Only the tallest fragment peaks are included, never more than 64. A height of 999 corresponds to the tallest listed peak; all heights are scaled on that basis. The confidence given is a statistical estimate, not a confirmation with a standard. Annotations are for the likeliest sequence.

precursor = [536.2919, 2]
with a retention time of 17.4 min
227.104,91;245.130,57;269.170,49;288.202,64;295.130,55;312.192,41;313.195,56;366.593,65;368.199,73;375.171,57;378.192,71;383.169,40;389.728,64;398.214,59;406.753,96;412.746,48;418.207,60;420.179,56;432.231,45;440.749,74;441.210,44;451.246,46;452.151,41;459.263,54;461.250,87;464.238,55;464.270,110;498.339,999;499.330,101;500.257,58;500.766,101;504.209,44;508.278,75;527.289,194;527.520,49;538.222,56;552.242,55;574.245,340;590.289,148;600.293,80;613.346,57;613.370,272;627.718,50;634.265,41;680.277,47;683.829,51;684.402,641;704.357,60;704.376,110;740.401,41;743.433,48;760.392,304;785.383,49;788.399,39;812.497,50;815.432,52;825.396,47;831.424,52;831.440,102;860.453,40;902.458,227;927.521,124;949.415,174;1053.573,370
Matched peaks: y4 = 498.339 | y6 = 684.402 | b6 = 574.245 | y5 = 613.370 | p-H2O++ = 527.289 | y8 = 927.521 | y8++ = 464.270 | y7++ = 406.753 | y2 = 288.202 | y7 = 812.497 | b5-H2O = 441.210
Putative IDs: {"GSDKADPLIR": "99%"}
Modified residues: none
Monoisotopic mass: 1070.5720 Da
Precursor error: -2.6 ppm
Matched intensity: 42%
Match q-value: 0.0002
Protein match: Beta-barrel assembly machine (BAM) protein BamF (bamF, A0A0H3C6G4)
Position in protein: 100-109
Species: Caulobacter vibrioides
Measured neutral mass: 1070.569 Da
Cleavage: one end was not made by the enzyme

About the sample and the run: The sample material stems from Caulobacter vibrioides NA1000. Sample details: strain: NA1000; medium: PYE. Peptides were produced with trypsin as the protease. Recorded on timsTOF Pro.